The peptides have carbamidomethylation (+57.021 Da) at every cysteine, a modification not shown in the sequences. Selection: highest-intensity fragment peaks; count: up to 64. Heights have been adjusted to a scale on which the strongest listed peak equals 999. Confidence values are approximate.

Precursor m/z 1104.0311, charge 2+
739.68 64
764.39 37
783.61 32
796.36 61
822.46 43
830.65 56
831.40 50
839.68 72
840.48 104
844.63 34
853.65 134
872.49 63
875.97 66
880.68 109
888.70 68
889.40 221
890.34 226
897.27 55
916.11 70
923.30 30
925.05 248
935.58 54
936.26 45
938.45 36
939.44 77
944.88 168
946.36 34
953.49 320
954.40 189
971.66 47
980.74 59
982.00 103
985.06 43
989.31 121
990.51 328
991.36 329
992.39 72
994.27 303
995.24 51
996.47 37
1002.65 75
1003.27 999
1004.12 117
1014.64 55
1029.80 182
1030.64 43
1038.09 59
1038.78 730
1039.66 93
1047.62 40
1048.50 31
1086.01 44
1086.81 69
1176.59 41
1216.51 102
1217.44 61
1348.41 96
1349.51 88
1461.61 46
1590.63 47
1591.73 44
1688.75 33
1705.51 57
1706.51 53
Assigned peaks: nothing assigned
Best hit: unknown
Precursor neutral mass: 2206.048 Da

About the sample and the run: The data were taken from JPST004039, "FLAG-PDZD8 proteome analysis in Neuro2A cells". The sample comes from Mus musculus. Sample conditions: strain: Neuro2A; material: cells; extract: anti-FLAG immunoprecipitate. Protein cleavage by trypsin. The experiment used LTQ Orbitrap as its mass spectrometer. Fragment tolerance: 0.5 m/z.